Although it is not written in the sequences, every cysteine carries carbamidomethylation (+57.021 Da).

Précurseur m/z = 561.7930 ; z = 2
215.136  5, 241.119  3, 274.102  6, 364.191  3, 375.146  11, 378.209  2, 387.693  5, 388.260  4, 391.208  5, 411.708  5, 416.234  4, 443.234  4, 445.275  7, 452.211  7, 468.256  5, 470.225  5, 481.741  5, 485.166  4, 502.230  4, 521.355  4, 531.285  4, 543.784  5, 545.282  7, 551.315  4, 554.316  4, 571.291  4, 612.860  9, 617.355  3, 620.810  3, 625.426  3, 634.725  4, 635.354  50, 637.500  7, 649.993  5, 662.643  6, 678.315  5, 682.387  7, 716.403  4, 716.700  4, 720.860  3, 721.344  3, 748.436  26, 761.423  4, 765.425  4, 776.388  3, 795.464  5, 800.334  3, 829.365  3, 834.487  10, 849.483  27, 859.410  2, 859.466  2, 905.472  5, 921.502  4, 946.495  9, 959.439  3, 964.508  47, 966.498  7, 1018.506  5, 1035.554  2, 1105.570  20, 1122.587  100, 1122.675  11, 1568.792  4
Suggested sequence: SADTLW[+3.9949]GIQK, high
Molecular formula: C49H79N13O17
Monoisotopic mass: 1121.5717 Da
Error: -0.2 ppm
Bond coverage: 7 of 9
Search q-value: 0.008
Protein match: L-lactate dehydrogenase A chain (Ldha, P06151)
Taxon: Mus musculus
Observed mass: 1121.571 Da
Ion assignments: 274.10 -> b3, 375.15 -> b4, 388.26 -> y3, 416.23 -> y7-H2O++, 445.28 -> y4, 470.23 -> b5-H2O, 635.35 -> y5, 678.32 -> b6, 748.44 -> y6, 849.48 -> y7, 946.50 -> y8-H2O, 959.44 -> b9-NH3, 964.51 -> y8, 1018.51 -> y9-NH3, 1035.55 -> y9, 1122.59 -> precursor

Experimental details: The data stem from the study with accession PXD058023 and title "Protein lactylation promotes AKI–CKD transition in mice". Origin (species): Mus musculus. Recorded for this sample: material: kidney. Enzyme used for proteolysis: trypsin. Run on timsTOF Pro. Note that fragments of known charge are reported as if singly charged.